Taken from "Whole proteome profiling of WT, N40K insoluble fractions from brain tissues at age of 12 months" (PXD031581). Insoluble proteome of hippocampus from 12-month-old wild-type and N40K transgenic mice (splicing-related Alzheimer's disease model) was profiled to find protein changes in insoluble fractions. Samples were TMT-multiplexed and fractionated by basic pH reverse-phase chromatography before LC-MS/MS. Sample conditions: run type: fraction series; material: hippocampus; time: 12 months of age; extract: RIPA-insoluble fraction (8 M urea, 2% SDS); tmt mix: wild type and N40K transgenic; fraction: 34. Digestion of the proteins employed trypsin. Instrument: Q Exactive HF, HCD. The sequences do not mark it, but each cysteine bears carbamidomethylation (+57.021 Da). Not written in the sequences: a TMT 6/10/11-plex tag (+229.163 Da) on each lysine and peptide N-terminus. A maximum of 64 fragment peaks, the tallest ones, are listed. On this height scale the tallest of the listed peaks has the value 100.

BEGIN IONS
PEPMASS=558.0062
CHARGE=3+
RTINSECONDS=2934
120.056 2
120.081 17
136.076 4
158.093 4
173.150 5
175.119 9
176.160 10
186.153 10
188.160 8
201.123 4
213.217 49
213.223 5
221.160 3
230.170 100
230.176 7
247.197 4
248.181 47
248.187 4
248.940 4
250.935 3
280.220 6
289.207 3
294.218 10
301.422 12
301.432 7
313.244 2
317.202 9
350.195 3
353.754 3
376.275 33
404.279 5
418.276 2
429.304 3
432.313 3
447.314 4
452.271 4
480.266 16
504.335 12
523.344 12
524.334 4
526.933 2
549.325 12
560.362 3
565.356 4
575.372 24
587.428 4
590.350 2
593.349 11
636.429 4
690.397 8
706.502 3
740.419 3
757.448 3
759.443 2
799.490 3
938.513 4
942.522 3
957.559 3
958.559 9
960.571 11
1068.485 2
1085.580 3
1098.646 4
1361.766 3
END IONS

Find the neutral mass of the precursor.
The expression (m/z − 1.00728) × 3 evaluates to 1670.997 Da.

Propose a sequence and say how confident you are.
KFTFDAGAK 0.99

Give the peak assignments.
376.275: y1+ +K | 447.314: y2+ +A | 504.335: y3+ +G | 575.372: y4+ +A | 690.397: y5+ +D | 938.513: y7+ +TF | 1085.580: y8+ +F | 587.428: b1+ +K | 294.218: b1++ | 418.276: b3++ +FT | 549.325: b5++ +FD | 429.304: y2-H2O+ | 706.502: a2+ | 120.081: imm. F | 230.170: tag ion